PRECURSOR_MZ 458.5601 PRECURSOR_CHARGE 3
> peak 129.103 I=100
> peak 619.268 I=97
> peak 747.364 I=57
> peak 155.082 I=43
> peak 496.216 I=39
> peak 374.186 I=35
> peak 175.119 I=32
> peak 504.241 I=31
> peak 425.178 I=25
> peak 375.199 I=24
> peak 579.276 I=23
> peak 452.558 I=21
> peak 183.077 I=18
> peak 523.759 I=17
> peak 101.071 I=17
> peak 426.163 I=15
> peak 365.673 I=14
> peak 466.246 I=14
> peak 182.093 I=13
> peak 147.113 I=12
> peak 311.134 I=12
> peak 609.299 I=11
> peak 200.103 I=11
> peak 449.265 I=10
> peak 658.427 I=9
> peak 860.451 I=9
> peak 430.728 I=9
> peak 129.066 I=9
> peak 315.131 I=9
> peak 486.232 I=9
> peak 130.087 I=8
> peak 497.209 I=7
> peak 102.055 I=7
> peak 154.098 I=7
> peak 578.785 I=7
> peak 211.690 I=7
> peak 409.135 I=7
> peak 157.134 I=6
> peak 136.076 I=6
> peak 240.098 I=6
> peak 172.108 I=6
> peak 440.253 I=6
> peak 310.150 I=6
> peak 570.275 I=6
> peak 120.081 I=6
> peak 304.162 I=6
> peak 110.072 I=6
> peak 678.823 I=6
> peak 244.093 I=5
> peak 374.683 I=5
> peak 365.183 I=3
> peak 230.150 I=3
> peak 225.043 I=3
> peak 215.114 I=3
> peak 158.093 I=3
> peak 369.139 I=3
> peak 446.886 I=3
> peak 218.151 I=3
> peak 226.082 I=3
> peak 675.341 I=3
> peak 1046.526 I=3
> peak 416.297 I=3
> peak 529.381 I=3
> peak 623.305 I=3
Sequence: QAQDAIKDEAER
ID confidence: near certain, 99%
Modifications: none | Molecular formula: C55H92N18O23 | Precursor mass error: +0.1 ppm | Explained intensity: 67% | Bond coverage: 11 of 11 | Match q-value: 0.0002 | Protein: Small ribosomal subunit protein uS2 (rpsB, Q185S8) | Residues: 75-86
Fragment annotation: 175.119 y1, 304.162 y2, 375.199 y3, 504.241 y4, 619.268 y5, 747.364 y6, 374.186 y6^2, 860.451 y7, 430.728 y7^2, 466.246 y8^2, 523.759 y9^2, 623.305 y11^2, 200.103 b2, 158.093 y1-17, 486.232 y4-18, 365.183 y6-18^2, 365.673 y6-17^2, 578.785 y10-18^2, 579.276 y10-17^2, 182.093 b2-18, 183.077 b2-17, 310.150 b3-18, 311.134 b3-17, 425.178 b4-18, 426.163 b4-17, 496.216 b5-18, 609.299 b6-18, 101.071 a1, 172.108 a2, 452.558 precursor-18^3, 244.093 internal-QD, 315.131 internal-AQD, 102.055 Imm-E

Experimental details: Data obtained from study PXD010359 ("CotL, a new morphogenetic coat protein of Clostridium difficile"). Sample organism: Clostridioides difficile 630. Sample details: strain: 630; material: spores; extract: total spore proteins, urea 8 M. The digestion used trypsin. Fragmentation: HCD; instrument: Q Exactive HF.